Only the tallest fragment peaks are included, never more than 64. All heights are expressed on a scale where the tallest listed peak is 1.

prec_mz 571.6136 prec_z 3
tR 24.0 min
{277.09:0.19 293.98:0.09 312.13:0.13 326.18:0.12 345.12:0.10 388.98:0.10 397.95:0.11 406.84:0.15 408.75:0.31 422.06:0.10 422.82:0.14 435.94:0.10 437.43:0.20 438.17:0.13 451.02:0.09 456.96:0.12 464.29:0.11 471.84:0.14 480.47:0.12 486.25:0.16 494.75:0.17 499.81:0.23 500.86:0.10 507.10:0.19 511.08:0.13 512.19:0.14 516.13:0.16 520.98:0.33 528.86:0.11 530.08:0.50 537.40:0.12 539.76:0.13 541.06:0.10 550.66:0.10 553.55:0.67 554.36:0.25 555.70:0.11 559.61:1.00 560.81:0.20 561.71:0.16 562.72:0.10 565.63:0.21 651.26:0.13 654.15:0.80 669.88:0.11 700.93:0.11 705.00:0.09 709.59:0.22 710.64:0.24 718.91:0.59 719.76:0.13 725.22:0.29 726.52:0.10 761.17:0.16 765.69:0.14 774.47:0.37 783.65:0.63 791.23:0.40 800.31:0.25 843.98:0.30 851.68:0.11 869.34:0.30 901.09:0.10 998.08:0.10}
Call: LYKEYFGSASEYQK
Match probability: 99%
Runners-up: -
Modifications: none | Elemental formula: C80H113N17O25 | Theoretical neutral mass: 1711.8094 Da | Mass error: +5.6 ppm | Intensity explained: 30% | From protein: GMP reductase (guaC, A0A2T5IK28) | Residues: 249-262
Fragment assignments: 654.15 is y5 | 783.65 is b13 2+ | 718.91 is y12 2+ | 530.08 is b9 2+ | 869.34 is y8 | 725.22 is y6 | 800.31 is y13 2+ | 277.09 is b2 | 494.75 is b8 2+ | 406.84 is y7 2+ | 422.82 is b6 2+ | 438.17 is y3

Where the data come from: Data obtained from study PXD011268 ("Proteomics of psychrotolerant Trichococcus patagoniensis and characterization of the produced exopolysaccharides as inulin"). The sample was obtained from Trichococcus patagoniensis. Sample details: strain: DSM 18806T; material: cells; treatment: growth at 0 °C; extract: French press lysate, in-gel tryptic digest; fraction: gel slice c. Protease for the digest: trypsin. How were the spectra acquired? On LTQ Orbitrap, using CID. Expect fragment mass errors of up to 0.5 m/z.